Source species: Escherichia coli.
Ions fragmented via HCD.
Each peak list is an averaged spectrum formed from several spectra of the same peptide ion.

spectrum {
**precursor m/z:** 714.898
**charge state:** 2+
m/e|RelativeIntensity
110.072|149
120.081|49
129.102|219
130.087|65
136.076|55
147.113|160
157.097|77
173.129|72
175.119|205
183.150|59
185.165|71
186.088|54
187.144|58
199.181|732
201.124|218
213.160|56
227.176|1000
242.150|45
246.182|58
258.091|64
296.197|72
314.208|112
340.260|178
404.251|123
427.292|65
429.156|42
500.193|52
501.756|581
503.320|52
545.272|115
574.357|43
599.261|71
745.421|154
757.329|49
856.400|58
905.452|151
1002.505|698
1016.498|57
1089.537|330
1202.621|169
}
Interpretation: ILLSPC[Carbamidomethyl]GNAVSAVK
Chance of being right: 99%
Modified residues: carbamidomethylation on C6; Intensity explained: 85%; Protein: Protein FimF (fimF, P08189); Location: 73-86; Organism: Escherichia coli; Order taken from the database: G7-N8, S11-A12
What each peak is: 147.113 y1; 246.182 y2; 404.251 y4; 503.320 y5; 574.357 y6; 745.421 y8; 905.452 y9; 1002.505 y10; 501.756 y10^2+; 1089.537 y11; 545.272 y11^2+; 1202.621 y12; 227.176 b2; 340.260 b3; 427.292 b4; 129.102 y1-H2O; 130.087 y1-NH3; 199.181 a2; 173.129 int LS-CO; 186.088 int NA; 201.124 int LS; 258.091 int PC[Carbamidomethyl]; 296.197 int LLS-H2O; 314.208 int LLS; 429.156 int PC[Carbamidomethyl]GN; 500.193 int PC[Carbamidomethyl]GNA; 599.261 int PC[Carbamidomethyl]GNAV